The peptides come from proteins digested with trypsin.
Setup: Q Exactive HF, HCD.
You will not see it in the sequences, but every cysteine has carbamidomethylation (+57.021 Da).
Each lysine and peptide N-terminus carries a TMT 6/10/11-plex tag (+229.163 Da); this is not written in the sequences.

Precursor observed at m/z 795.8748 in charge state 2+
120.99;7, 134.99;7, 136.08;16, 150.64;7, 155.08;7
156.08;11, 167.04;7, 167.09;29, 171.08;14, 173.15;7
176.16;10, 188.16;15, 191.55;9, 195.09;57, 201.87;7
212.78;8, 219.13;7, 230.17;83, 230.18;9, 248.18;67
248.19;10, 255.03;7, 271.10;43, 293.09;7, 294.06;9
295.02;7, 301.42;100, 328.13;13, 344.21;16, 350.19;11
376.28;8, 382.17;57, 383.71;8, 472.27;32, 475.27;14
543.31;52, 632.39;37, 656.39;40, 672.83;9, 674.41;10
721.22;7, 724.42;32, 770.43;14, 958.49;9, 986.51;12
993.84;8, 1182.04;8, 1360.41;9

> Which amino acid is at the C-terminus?
Aspartate, symbol D.

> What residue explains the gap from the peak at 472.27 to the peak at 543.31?
Difference 71.04, in line with alanine (A) (residue mass 71.04).

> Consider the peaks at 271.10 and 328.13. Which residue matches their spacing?
With a residue mass of 57.02, glycine (G) matches the gap of 57.03.

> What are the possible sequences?
NQALNTDNYGHD
Certainty: 99%

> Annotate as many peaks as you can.
271.10 = y2, 328.13 = y3, 344.21 = b1, 472.27 = b2, 543.31 = b3, 656.39 = b4, 770.43 = b5, 986.51 = b7, 136.08 = immonium Y, 230.17 = intact tag

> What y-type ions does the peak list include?
y2 and y3.

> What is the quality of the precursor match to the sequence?
The theoretical m/z is 795.8709, which gives an error of +4.9 ppm.